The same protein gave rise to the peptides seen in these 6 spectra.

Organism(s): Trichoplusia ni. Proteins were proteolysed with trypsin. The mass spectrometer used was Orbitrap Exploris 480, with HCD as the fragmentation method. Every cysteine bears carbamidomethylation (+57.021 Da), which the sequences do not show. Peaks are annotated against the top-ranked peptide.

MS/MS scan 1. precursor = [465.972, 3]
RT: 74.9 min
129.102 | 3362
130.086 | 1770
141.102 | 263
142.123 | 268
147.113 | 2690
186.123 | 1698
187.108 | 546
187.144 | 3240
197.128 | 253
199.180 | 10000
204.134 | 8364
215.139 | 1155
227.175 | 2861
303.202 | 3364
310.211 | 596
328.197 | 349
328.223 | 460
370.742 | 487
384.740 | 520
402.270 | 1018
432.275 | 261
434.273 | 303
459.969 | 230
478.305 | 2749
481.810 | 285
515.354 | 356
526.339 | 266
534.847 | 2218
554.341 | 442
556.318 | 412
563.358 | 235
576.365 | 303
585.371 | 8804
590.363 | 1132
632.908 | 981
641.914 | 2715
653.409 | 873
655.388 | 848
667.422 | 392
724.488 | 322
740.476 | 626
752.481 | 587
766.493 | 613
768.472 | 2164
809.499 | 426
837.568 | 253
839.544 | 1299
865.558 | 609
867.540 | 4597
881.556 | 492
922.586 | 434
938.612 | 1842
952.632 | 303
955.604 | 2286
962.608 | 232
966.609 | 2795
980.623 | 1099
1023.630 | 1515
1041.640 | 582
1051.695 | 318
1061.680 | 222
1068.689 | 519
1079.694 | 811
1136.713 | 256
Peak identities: 147.113 (y1 +K); 204.134 (y2 +G); 303.202 (y3 +V); 402.270 (y4 +V); 515.354 (y5 +I); 955.604 (y9); 478.305 (y9++); 1068.689 (y10 +L); 534.847 (y10++); 585.371 (y11++ +T); 641.914 (y12++ +L); 227.175 (b2 +LL); 328.223 (b3 +T); 881.556 (b8); 129.102 (y1-H2O); 130.086 (y1-NH3); 186.123 (y2-H2O); 187.108 (y2-NH3); 526.339 (y10-NH3++); 576.365 (y11-H2O++); 632.908 (y12-H2O++); 310.211 (b3-H2O); 432.275 (b8-H2O++); 199.180 (a2); 459.969 (p-H2O+++); 187.144 (int(LT-CO)); 197.128 (int(LT-H2O)); 215.139 (int(LT))
ID: LLTLGQRVIVVGK 99%

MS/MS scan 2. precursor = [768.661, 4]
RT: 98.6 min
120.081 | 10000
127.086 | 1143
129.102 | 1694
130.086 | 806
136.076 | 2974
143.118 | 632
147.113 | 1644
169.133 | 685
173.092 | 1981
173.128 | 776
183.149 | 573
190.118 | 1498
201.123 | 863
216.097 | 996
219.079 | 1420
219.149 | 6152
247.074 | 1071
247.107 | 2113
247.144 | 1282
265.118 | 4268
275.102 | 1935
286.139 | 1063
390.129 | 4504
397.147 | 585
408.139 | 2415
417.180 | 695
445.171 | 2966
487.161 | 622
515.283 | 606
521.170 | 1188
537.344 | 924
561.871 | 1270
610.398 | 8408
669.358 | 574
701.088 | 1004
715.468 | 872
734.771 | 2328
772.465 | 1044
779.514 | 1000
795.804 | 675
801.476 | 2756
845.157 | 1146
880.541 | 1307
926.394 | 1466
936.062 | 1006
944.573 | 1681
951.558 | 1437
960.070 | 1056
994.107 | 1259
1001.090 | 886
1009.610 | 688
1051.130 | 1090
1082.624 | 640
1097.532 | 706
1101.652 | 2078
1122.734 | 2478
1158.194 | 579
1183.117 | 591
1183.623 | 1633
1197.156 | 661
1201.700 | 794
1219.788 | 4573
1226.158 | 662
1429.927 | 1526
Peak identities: 147.113 (y1 +K); 1122.734 (y10); 561.871 (y10++); 1219.788 (y11 +P); 610.398 (y11++); 1429.927 (y13 +PI); 715.468 (y13++); 779.514 (y14++ +K); 880.541 (y16++ +SD); 944.573 (y17++ +Q); 994.107 (y18++ +V); 1051.130 (y19++ +N); 701.088 (y19+++); 1101.652 (y20++ +T); 734.771 (y20+++); 1158.194 (y21++ +L); 772.465 (y21+++); 1201.700 (y22++ +S); 801.476 (y22+++); 845.157 (y23+++ +M); 408.139 (b3 +EYD); 129.102 (y1-H2O); 130.086 (y1-NH3); 936.062 (y17-NH3++); 275.102 (b2-H2O); 390.129 (b3-H2O); 521.170 (b4-H2O); 265.118 (a2); 173.128 (int(SL-CO)); 201.123 (int(SL)); 216.097 (int(TN)); 219.079 (int(MS)); 247.074 (int(DM)); 136.076 (imm Y)
ID: EYDMMSLTNVQSDKPIPPVVIRAQLVK 99%

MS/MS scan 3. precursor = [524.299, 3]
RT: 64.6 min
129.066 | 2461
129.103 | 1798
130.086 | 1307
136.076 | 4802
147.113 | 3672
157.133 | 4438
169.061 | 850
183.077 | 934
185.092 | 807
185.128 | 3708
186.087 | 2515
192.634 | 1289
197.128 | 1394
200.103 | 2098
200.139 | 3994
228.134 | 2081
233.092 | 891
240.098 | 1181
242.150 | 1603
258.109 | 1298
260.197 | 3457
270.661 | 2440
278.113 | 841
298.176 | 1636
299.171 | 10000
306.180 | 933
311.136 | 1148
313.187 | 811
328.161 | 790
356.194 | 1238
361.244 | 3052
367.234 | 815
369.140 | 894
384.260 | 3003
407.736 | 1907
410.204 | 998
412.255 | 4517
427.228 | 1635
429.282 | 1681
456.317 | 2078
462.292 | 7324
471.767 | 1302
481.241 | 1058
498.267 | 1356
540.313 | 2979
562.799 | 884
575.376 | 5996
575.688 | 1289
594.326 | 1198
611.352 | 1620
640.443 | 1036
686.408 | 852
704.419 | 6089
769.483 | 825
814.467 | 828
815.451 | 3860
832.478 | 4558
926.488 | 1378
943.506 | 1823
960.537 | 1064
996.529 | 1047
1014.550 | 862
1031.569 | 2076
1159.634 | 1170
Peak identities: 147.113 (y1 +K); 260.197 (y2 +L); 361.244 (y3 +T); 462.292 (y4 +T); 575.376 (y5 +I); 704.419 (y6 +E); 832.478 (y7 +Q); 960.537 (y8 +Q); 1031.569 (y9 +A); 1159.634 (y10 +Q); 185.128 (b2 +IA); 299.171 (b3 +N); 412.255 (b4 +I); 540.313 (b5 +Q); 611.352 (b6 +A); 129.103 (y1-H2O); 130.086 (y1-NH3); 686.408 (y6-H2O); 814.467 (y7-H2O); 815.451 (y7-NH3); 407.736 (y7-H2O++); 943.506 (y8-NH3); 471.767 (y8-H2O++); 1014.550 (y9-NH3); 594.326 (b6-NH3); 157.133 (a2); 384.260 (a4); 186.087 (int(AN)); 200.103 (int(QA)); 200.139 (int(NI-CO)); 228.134 (int(NI)); 240.098 (int(QE-H2O)); 242.150 (int(IQ)); 258.109 (int(QE)); 313.187 (int(IQA)); 328.161 (int(QAQ)); 356.194 (int(NIQ)); 427.228 (int(ANIQ))
ID: IANIQAQQEITTLK 99%

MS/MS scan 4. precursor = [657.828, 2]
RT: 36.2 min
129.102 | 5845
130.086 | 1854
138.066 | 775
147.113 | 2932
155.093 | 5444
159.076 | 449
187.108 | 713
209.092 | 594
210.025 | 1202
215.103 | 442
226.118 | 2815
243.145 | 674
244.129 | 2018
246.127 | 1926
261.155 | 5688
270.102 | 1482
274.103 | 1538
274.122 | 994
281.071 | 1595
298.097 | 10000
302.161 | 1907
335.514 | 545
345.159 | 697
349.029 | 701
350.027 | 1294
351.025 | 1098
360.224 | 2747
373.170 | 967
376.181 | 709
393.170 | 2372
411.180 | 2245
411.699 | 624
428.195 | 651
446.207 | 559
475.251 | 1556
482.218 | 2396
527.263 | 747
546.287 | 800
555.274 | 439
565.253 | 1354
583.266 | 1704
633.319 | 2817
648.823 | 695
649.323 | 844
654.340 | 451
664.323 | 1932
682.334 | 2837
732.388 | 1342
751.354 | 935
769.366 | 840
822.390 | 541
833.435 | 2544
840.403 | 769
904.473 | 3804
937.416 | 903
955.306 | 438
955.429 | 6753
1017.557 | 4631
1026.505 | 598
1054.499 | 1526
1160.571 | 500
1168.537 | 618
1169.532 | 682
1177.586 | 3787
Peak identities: 147.113 (y1 +K); 261.155 (y2 +N); 360.224 (y3 +V); 475.251 (y4 +D); 546.287 (y5 +A); 633.319 (y6 +S); 732.388 (y7 +V); 833.435 (y8 +T); 904.473 (y9 +A); 1017.557 (y10 +L); 1177.586 (y11 +C); 298.097 (b2 +HC); 411.180 (b3 +L); 482.218 (b4 +A); 583.266 (b5 +T); 682.334 (b6 +V); 769.366 (b7 +S); 840.403 (b8 +A); 955.429 (b9 +D); 1054.499 (b10 +V); 1168.537 (b11 +N); 129.102 (y1-H2O); 130.086 (y1-NH3); 243.145 (y2-H2O); 244.129 (y2-NH3); 1160.571 (y11-NH3); 393.170 (b3-H2O); 565.253 (b5-H2O); 664.323 (b6-H2O); 751.354 (b7-H2O); 376.181 (b7-H2O++); 822.390 (b8-H2O); 411.699 (b8-H2O++); 937.416 (b9-H2O); 270.102 (a2); 555.274 (a5); 654.340 (a6); 1026.505 (a10); 648.823 (p-H2O++); 159.076 (int(SA)); 187.108 (int(VS)); 215.103 (int(DV)); 246.127 (int(CL-CO)); 274.103 (int(SAD)); 274.122 (int(CL)); 345.159 (int(CLA)); 373.170 (int(VSAD)); 446.207 (int(CLAT)); 649.323 (p-H2O++ 13C); 1169.532 (b11 13C)
ID: HCLATVSADVNK 99%

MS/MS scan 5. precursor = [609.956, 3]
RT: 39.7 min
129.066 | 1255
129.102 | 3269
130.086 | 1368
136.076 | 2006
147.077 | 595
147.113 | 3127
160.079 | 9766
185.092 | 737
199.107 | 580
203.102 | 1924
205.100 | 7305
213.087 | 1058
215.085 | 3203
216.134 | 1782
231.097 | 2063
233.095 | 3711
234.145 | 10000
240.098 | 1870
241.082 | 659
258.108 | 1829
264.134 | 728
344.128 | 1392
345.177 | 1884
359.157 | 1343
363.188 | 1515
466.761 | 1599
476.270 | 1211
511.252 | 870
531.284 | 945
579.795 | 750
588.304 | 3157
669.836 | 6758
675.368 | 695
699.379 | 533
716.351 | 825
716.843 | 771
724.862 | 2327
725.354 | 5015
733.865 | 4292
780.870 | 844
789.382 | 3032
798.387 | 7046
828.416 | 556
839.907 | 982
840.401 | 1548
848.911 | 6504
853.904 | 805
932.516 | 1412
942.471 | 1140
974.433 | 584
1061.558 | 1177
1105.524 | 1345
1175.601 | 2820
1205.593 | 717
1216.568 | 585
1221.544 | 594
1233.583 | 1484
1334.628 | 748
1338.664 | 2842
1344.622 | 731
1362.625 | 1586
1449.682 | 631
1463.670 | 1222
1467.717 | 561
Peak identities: 147.113 (y1 +K); 234.145 (y2 +S); 363.188 (y3 +E); 476.270 (y4 +L); 675.368 (y6 +AQ); 932.516 (y8 +TR); 466.761 (y8++); 1061.558 (y9 +E); 531.284 (y9++); 1175.601 (y10 +N); 588.304 (y10++); 1338.664 (y11 +Y); 669.836 (y11++); 733.865 (y12++ +Q); 798.387 (y13++ +E); 848.911 (y14++ +T); 233.095 (b2 +MT); 129.102 (y1-H2O); 130.086 (y1-NH3); 216.134 (y2-H2O); 345.177 (y3-H2O); 579.795 (y10-NH3++); 724.862 (y12-H2O++); 725.354 (y12-NH3++); 789.382 (y13-H2O++); 839.907 (y14-H2O++); 840.401 (y14-NH3++); 215.085 (b2-H2O); 344.128 (b3-H2O); 205.100 (a2); 203.102 (int(TE-CO)); 213.087 (int(TE-H2O)); 231.097 (int(TE)); 240.098 (int(EQ-H2O)); 258.108 (int(EQ)); 359.157 (int(TEQ)); 136.076 (imm Y)
ID: MTEQYNETRAQLESK 99%

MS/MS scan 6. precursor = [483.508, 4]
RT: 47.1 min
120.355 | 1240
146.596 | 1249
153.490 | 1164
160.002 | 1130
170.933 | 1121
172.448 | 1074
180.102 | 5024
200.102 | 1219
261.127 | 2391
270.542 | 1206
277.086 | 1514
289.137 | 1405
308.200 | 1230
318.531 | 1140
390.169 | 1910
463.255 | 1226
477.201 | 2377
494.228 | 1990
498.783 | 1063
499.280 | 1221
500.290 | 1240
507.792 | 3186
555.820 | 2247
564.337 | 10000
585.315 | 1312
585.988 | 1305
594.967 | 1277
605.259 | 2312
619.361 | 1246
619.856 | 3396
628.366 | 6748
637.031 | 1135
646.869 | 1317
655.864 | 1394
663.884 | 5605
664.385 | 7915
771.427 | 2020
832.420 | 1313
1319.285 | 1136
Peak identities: 308.200 (y5++); 507.792 (y8++ +QRD); 564.337 (y9++ +L); 628.366 (y10++ +Q); 663.884 (y11++ +A); 771.427 (y13++ +SQ); 261.127 (b2 +IM(+15.99)); 390.169 (b3 +E); 477.201 (b4 +S); 605.259 (b5 +Q); 498.783 (y8-H2O++); 499.280 (y8-NH3++); 555.820 (y9-NH3++); 619.361 (y10-H2O++); 619.856 (y10-NH3++); 200.102 (int(QA)); 277.086 (int(M(+15.99)E)); 664.385 (y11++ 13C)
ID: IM(+15.99)ESQAQLQRDLQRAK 99%

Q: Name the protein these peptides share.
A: Dynactin subunit 1 (LOC113492373, A0A7E5VBP3).

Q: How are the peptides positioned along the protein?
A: LLTLGQRVIVVGK (5-17), IANIQAQQEITTLK (203-216), IMESQAQLQRDLQRAK (260-275), MTEQYNETRAQLESK (528-542), HCLATVSADVNK (907-918), EYDMMSLTNVQSDKPIPPVVIRAQLVK (927-953).

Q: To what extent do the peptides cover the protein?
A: 9%, that is 97 of 1127 residues.